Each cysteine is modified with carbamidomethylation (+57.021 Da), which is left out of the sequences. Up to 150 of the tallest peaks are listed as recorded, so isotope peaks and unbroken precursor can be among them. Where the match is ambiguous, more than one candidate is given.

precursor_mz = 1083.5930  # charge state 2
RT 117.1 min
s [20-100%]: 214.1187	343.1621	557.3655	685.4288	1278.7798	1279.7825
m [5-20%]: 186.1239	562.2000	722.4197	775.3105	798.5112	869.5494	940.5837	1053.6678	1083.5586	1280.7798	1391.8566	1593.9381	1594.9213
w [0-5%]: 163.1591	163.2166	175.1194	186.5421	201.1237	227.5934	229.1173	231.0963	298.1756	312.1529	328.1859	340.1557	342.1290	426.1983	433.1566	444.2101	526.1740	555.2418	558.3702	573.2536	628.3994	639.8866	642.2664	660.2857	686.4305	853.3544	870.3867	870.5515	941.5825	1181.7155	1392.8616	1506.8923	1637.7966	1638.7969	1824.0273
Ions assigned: 186.1239 a2, 201.1237 int. SI, 214.1187 b2, 229.1173 int. VE, 231.0963 int. ET, 298.1756 int. PSI, 343.1621 b3, 426.1983 b4-H2O, 433.1566 int. TESD, 444.2101 b4, 555.2418 b5-H2O, 557.3655 y5, 558.3702 y5 iso1, 573.2536 b5, 628.3994 y6, 639.8866 y14^2+, 642.2664 b6-H2O, 660.2857 b6, 685.4288 y7, 686.4305 y7 iso1, 775.3105 b7, 798.5112 y8, 869.5494 y9, 870.3867 b8-H2O, 870.5515 y9 iso1, 940.5837 y10, 941.5825 y10 iso1, 1053.6678 y11, 1181.7155 y13, 1278.7798 y14, 1279.7825 y14 iso1, 1280.7798 y14 iso2, 1391.8566 y15, 1392.8616 y15 iso1, 1506.8923 y16, 1593.9381 y17, 1824.0273 y19
Likeliest peptide: NVETESDLPGALAALGAPSILK, probability 0.90
Chemical formula: C95H160N24O33 | Calculated mass: 2165.1580 Da | Cleavages seen: 15 of 21 | From protein: N5-carboxyaminoimidazole ribonucleotide synthase (purK, A1B449) | Species: Paracoccus denitrificans | Neutral mass: 2165.171 Da

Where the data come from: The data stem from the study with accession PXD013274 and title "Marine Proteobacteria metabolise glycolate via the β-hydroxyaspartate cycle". The sample material stems from Paracoccus denitrificans PD1222. Recorded for this sample: strain: PD1222; material: cells; time: mid-exponential phase; extract: SDS lysate, tryptic peptides (SP3). Digest: trypsin. The instrument in this experiment was Q Exactive.